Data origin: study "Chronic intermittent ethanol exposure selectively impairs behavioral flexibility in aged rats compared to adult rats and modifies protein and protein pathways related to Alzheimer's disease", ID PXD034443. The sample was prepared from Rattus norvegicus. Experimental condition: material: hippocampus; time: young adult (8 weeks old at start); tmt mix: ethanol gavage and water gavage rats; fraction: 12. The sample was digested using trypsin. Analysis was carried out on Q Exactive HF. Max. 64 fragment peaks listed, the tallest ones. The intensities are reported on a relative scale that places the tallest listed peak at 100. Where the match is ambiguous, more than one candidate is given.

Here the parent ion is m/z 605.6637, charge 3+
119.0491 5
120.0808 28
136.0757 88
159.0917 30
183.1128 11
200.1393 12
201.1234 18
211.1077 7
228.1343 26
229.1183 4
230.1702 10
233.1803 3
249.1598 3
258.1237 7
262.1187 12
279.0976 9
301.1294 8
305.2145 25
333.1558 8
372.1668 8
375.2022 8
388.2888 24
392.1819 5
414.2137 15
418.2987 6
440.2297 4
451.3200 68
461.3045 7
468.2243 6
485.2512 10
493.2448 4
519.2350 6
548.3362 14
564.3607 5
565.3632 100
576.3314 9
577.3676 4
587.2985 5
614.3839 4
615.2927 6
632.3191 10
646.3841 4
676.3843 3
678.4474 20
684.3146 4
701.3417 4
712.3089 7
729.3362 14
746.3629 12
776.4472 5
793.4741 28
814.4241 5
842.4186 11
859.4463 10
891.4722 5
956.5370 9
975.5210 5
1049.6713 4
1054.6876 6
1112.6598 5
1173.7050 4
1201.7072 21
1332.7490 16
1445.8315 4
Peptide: LNWAFNLYDINK[TMTpro] [99%]
Mods: a TMTpro tag on K12 | Calculated monoisotopic mass: 1813.9688 Da | Precursor error: +0.3 ppm | Bonds covered: 10 of 11 | Measured neutral mass: 1813.969 Da | Order not shown by the fragments: L1-N2
Peaks accounted for: 120.08 imm F, 136.08 imm Y, 159.09 imm W, 200.14 a2, 201.12 int(DI-CO), 211.11 b2-NH3, 228.13 b2, 229.12 int(DI), 258.12 int(WA), 262.12 int(FN), 279.10 int(YD), 301.13 int(NW), 305.21 tag ion, 333.16 int(AFN), 372.17 int(NWA), 375.20 int(FNL), 392.18 int(LYD), 414.21 b3, 451.32 y1, 468.22 b4-NH3, 485.25 b4, 519.24 int(NWAF), 548.34 y2-NH3, 565.36 y2, 615.29 b5-NH3, 632.32 b5, 678.45 y3, 729.34 b6-NH3, 746.36 b6, 776.45 y4-NH3, 793.47 y4, 842.42 b7-NH3, 859.45 b7, 956.54 y5